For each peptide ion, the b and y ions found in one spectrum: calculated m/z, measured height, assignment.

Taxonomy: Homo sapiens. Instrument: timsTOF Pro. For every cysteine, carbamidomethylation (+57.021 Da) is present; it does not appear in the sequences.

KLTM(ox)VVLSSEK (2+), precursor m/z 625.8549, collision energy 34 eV
242.186 100 b(2)+
276.155 39 y(2)+
343.234 28 b(3)+
363.187 69 y(3)+
450.219 35 y(4)+
490.269 24 b(4)+
563.304 50 y(5)+
589.338 32 b(5)+
662.372 80 y(6)+
688.406 35 b(6)+
761.440 47 y(7)+
801.490 59 b(7)+
888.522 12 b(8)+
908.476 28 y(8)+
975.554 16 b(9)+
1009.523 17 y(9)+
1122.608 8 y(10)+

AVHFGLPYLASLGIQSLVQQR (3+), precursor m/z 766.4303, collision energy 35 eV
303.178 21 y(2)+
308.172 18 b(3)+
361.703 41 b(7)++
429.743 50 y(7)++
431.236 47 y(3)+
443.235 23 b(8)++
455.240 12 b(4)+
486.285 54 y(8)++
499.777 27 b(9)++
512.262 28 b(5)+
530.305 66 y(4)+
535.295 57 b(10)++
571.338 27 y(10)++
578.811 29 b(11)++
614.854 22 y(11)++
625.346 39 b(6)+
635.353 51 b(12)++
643.389 34 y(5)+
663.864 28 b(13)++
706.915 5 y(13)++
720.406 21 b(14)++
722.398 10 b(7)+
730.421 73 y(6)+
784.435 19 b(15)++
827.951 22 b(16)++
858.479 100 y(7)+
884.493 49 b(17)++
885.462 34 b(8)+
893.515 16 y(16)++
971.563 20 y(8)+
995.560 28 y(18)++
998.546 25 b(9)+
1028.585 39 y(9)+
1069.583 11 b(10)+
1141.669 26 y(10)+
1156.615 22 b(11)+
1269.699 10 b(12)+
1299.738 22 y(12)+
1439.805 15 b(14)+

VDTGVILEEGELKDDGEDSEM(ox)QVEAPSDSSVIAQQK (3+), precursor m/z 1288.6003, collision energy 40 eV
373.172 29 b(4)+
403.230 65 y(3)+
472.240 38 b(5)+
474.267 59 y(4)+
585.324 28 b(6)+
587.351 66 y(5)+
686.420 34 y(6)+
698.408 60 b(7)+
793.905 60 y(15)++
827.451 60 b(8)+
860.484 58 y(8)+
956.494 45 b(9)+
975.460 14 y(18)++
975.511 30 y(9)+
1013.515 84 b(10)+
1159.595 55 y(11)+
1183.519 12 y(22)++
1230.632 12 y(12)+
1241.032 100 y(23)++
1253.063 71 b(23)++
1317.584 79 b(24)++
1353.103 50 b(25)++
1454.654 12 y(27)++
1519.175 34 y(28)++
1546.175 43 b(29)++
1586.802 26 y(15)+

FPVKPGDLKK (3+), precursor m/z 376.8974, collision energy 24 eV
275.208 61 y(2)+
344.197 28 b(3)+
388.292 86 y(3)+
393.248 100 y(7)++
491.308 92 y(9)++
503.319 75 y(4)+
560.340 56 y(5)+
657.393 81 y(6)+
785.488 47 y(7)+
884.556 34 y(8)+

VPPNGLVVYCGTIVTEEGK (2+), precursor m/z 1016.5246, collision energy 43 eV
294.181 11 b(3)+
333.177 73 y(3)+
408.224 43 b(4)+
462.219 60 y(4)+
465.246 53 b(5)+
563.267 63 y(5)+
578.330 100 b(6)+
662.336 43 y(6)+
677.398 82 b(7)+
776.466 52 b(8)+
876.467 60 y(8)+
933.489 58 y(9)+
939.530 32 b(9)+
1093.519 10 y(10)+
1156.582 43 b(11)+
1256.583 10 y(11)+
1355.651 10 y(12)+
1370.714 30 b(13)+
1567.804 12 y(14)+

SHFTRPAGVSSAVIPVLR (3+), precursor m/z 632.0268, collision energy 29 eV
225.098 40 b(2)+
242.666 35 y(4)++
372.167 44 b(3)+
387.271 26 y(3)+
427.717 48 b(8)++
477.251 20 b(9)++
484.324 84 y(4)+
520.767 45 b(10)++
564.283 15 b(11)++
597.408 35 y(5)+
599.802 100 b(12)++
629.315 37 b(5)+
633.382 25 y(13)++
649.336 27 b(13)++
696.477 39 y(6)+
705.878 23 b(14)++
711.433 30 y(14)++
761.957 20 y(15)++
767.514 23 y(7)+
835.491 64 y(16)++
854.427 25 b(8)+
854.546 26 y(8)+
941.578 20 y(9)+
953.495 15 b(9)+
1040.527 12 b(10)+
1297.665 27 b(13)+
1507.802 21 b(15)+

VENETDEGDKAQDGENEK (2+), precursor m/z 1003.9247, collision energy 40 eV
472.204 43 b(4)+
576.262 59 y(5)+
688.278 84 b(6)+
691.289 95 y(6)+
817.321 100 b(7)+
874.342 90 b(8)+
890.385 53 y(8)+
1018.480 45 y(9)+
1117.464 90 b(10)+
1319.571 74 y(12)+
1434.598 19 y(13)+

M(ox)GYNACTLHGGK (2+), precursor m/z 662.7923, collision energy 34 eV
204.134 57 y(2)+
261.156 85 y(3)+
368.127 46 b(3)+
398.215 100 y(4)+
482.170 16 b(4)+
511.299 47 y(5)+
553.208 26 b(5)+
612.346 68 y(6)+
772.377 56 y(7)+
814.286 47 b(7)+
843.414 42 y(8)+
957.457 40 y(9)+
1064.429 26 b(9)+
1120.520 9 y(10)+
1177.542 9 y(11)+

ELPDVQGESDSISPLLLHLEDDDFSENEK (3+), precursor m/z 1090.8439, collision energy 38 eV
243.134 100 b(2)+
455.214 17 b(4)+
554.282 98 b(5)+
606.273 33 y(5)+
614.236 37 y(10)++
682.341 33 b(6)+
739.307 41 y(12)++
753.341 10 y(6)+
795.850 47 y(13)++
852.392 25 y(14)++
957.460 39 y(16)++
1000.976 47 y(17)++
1070.464 23 b(10)+
1101.034 50 y(19)++
1158.547 17 y(20)++
1202.064 59 y(21)++
1202.082 28 b(22)++
1227.465 8 y(10)+
1266.585 47 y(22)++
1295.096 50 y(23)++
1333.129 7 b(24)++
1340.549 17 y(11)+
1357.612 53 b(13)+
1359.125 21 y(24)++
1376.645 30 b(25)++
1408.659 30 y(25)++
1514.699 49 y(27)++

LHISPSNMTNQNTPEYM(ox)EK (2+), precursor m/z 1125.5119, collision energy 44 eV
251.150 63 b(2)+
276.155 29 y(2)+
364.234 100 b(3)+
423.191 8 y(3)+
451.266 49 b(4)+
586.254 40 y(4)+
635.351 24 b(6)+
749.394 27 b(7)+
812.349 32 y(6)+
880.435 27 b(8)+
981.482 17 b(9)+
1027.440 8 y(8)+
1095.525 19 b(10)+
1269.542 8 y(10)+

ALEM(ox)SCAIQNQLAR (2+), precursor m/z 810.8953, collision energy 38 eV
246.156 20 y(2)+
314.171 41 b(3)+
359.240 29 y(3)+
461.206 22 b(4)+
487.299 43 y(4)+
548.238 17 b(5)+
601.342 37 y(5)+
708.269 12 b(6)+
729.400 100 y(6)+
779.306 38 b(7)+
842.484 45 y(7)+
892.390 24 b(8)+
913.521 31 y(8)+
1020.449 6 b(9)+
1073.552 13 y(9)+
1134.492 5 b(10)+
1160.584 22 y(10)+
1307.620 16 y(11)+
1436.662 5 y(12)+

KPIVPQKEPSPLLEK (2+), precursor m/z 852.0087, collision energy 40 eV
339.239 60 b(3)+
389.239 52 y(3)+
438.307 100 b(4)+
599.376 49 y(5)+
783.461 63 y(7)+
791.514 40 b(7)+
920.556 14 b(8)+
1040.599 44 y(9)+
1104.641 12 b(10)+
1265.710 70 y(11)+